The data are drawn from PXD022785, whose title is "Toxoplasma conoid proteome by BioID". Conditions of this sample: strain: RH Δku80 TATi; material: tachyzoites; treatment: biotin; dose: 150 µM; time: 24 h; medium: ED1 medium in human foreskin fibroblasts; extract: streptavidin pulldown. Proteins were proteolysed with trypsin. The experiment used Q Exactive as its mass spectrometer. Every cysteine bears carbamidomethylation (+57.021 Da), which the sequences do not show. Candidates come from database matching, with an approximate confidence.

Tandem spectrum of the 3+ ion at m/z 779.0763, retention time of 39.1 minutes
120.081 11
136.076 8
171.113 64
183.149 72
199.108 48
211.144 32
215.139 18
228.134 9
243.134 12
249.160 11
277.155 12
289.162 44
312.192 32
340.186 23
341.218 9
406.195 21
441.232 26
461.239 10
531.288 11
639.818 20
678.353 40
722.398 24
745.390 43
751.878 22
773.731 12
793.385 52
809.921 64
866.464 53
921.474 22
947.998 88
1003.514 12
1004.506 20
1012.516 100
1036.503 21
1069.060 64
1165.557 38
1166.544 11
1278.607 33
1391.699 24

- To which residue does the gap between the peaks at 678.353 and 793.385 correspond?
  The gap is 115.032, which matches aspartate (D), residue mass 115.027.

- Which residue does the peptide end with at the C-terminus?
  Residue: arginine (R).

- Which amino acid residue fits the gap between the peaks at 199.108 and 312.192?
  Observed difference: 113.084. Matching residue: leucine or isoleucine (L/I). Residue mass: 113.084.

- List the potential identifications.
  TPIEYLVQLLEDKDFIENR, 0.99

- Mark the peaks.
  y2 +NR	289.16
y4 +IE	531.29
y5 +F	678.35
y6 +D	793.39
y7 +K	921.47
y7(2+)	461.24
y8 +D	1036.50
y9 +E	1165.56
y10(2+) +L	639.82
y11 +L	1391.70
y13(2+) +VQ	809.92
y14(2+) +L	866.46
y15(2+) +Y	948.00
y16(2+) +E	1012.52
y17(2+) +I	1069.06
y18(3+) +P	745.39
b2 +TP	199.11
b3 +I	312.19
b4 +E	441.23
y12-17(2+)	751.88
y16-18(2+)	1003.51
a2	171.11
internal PI-28	183.15
internal PI	211.14
internal IE-28	215.14
internal VQ	228.13
internal IE	243.13
internal YL-28	249.16
internal YL	277.16
internal PIE	340.19
internal LVQ	341.22
internal IEY	406.20
imm(F)	120.08
imm(Y)	136.08